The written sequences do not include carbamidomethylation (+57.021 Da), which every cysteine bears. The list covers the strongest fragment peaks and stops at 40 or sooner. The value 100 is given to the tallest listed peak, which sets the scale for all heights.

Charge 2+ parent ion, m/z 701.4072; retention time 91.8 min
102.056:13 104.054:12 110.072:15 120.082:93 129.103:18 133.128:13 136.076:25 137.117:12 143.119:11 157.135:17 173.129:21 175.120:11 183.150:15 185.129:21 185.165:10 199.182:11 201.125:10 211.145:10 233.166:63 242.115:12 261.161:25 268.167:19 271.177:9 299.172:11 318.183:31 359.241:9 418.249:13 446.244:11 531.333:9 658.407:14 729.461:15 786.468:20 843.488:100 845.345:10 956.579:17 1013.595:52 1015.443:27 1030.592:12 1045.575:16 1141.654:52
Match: LFGAGLGGAWLALR
Confidence: secure, 99%
Calculated mass: 1400.7929 Da
Explained intensity: 64%
Bond coverage: 9 of 13
From protein: Protein SCO2 homolog, mitochondrial (SCO2, O43819)
Taxon: Homo sapiens
Precursor neutral mass: 1400.800 Da
Order taken from the database: L1-F2, G8-A9, W10-L11, A12-L13
Ion assignments: 120.08 imm F; 157.14 int. LA-CO; 175.12 y1; 185.13 int. LA; 233.17 a2; 261.16 b2; 271.18 y2-NH3; 299.17 int. GAGL; 318.18 b3; 359.24 y3; 418.25 a5; 446.24 b5; 658.41 y5; 786.47 y7; 843.49 y8; 956.58 y9; 1013.60 y10; 1141.65 y12

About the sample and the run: Sample source (organism): Homo sapiens. Sample conditions: extract: whole proteome; method: triplex SILAC (light/medium/heavy), basic reversed-phase fractionation, Q Exactive; silac mix: light DMSO, medium lenalidomide 1 uM, heavy lenalidomide 10 uM; fraction: 14. Fragmentation used: HCD.